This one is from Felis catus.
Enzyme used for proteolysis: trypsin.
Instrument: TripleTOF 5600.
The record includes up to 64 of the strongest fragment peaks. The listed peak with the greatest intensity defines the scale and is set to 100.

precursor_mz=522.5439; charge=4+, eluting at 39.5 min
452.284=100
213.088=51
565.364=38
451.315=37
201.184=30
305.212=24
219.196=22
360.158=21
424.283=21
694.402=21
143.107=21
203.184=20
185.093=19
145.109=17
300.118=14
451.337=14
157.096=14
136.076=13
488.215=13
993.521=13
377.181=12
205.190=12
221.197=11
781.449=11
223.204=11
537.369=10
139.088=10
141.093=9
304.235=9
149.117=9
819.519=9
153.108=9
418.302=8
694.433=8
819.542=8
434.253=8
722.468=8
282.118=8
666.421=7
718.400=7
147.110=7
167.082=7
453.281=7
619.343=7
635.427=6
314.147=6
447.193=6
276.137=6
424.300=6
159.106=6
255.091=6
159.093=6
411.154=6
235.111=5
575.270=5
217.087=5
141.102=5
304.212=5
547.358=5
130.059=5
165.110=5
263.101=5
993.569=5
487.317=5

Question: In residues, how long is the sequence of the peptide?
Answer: Length: 13 residues.

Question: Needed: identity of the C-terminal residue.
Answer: That is lysine (K).

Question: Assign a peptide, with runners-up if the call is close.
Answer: (itraq8)-FLESPDFQPSIAK(itraq8) (near certain, 99%)

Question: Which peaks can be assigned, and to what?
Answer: int. SPD 300.118, intact tag 305.212, a1 424.283, y1 451.315, b1 452.284, int. PDFQ 488.215, a2 537.369, b2-H2O 547.358, b2 565.364, a3 666.421, b3 694.402, y4 722.468, b4 781.449, y5 819.519, b6 993.521

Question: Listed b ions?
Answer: b1, b2, b3, b4 and b6.

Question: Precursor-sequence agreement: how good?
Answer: Theory gives m/z 522.5463; the error is then -4.6 ppm.

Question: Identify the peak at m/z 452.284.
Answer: Ion b1 is the peak at m/z 452.284: the first residue (F), charge 1+.

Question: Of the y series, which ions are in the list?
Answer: y1, y4 and y5.